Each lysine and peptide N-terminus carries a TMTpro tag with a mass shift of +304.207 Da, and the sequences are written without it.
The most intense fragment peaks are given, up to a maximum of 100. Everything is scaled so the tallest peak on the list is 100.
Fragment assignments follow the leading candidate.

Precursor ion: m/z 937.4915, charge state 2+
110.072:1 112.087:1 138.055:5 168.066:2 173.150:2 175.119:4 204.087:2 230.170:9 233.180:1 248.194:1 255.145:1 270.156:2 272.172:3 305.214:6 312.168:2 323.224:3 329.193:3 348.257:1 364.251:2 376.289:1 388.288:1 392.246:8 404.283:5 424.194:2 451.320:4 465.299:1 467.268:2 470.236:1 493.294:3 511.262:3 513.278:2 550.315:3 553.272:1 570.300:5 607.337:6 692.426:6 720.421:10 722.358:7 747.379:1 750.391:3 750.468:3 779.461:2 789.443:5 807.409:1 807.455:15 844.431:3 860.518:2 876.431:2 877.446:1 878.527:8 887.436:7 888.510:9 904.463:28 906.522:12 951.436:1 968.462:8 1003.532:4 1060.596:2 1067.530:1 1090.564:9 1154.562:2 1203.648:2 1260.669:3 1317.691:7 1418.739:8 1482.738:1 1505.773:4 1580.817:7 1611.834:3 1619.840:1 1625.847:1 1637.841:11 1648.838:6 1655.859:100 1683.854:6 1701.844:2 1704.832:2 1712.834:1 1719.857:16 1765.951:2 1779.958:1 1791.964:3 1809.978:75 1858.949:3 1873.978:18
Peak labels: 904.463 (y10-CH4SO), 1873.978 (parent), 807.455 (b6), 906.522 (b7), 720.421 (b5), 888.510 (b7-H2O), 1090.564 (y12-CH4SO), 392.246 (b1), 968.462 (y10), 1418.739 (y16-CH4SO), 878.527 (a7), 1317.691 (y15-CH4SO), 305.214 (whole tag), 692.426 (a5), 607.337 (b4), 789.443 (b6-H2O), 570.300 (y6), 175.119 (y1), 1003.532 (y11-CH4SO), 329.193 (y3), 493.294 (b2), 1260.669 (y14-CH4SO), 750.391 (y8-CH4SO), 550.315 (b3), 272.172 (y2), 1203.648 (y13-CH4SO), 513.278 (y5), 1154.562 (y12), 364.251 (a1), 312.168 (y3-NH3), 779.461 (a6), 1060.596 (b9), 553.272 (y6-NH3), 951.436 (y10-NH3), 112.087 (imm(R-NH3)), 807.409 (y9-CH4SO), 255.145 (y2-NH3), 1482.738 (y16), 465.299 (a2), 1067.530 (y11)
First choice: STGGISVPGPM(+15.99)GPSGPR, firm
Error: -0.2 ppm
Source protein: Collagen alpha-1(I) chain (COL1A1, P02452)
Organism: Homo sapiens
Neutral mass: 1872.968 Da
Residues whose order the peaks leave open: P8-G9, P10-M11, P13-S14

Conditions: The sample comes from Homo sapiens. Sample details: material: left ventricular myocardium. Protein digestion was performed with trypsin. Measured on Q Exactive HF-X. Charge deconvolution was applied to those fragments whose charge was readable.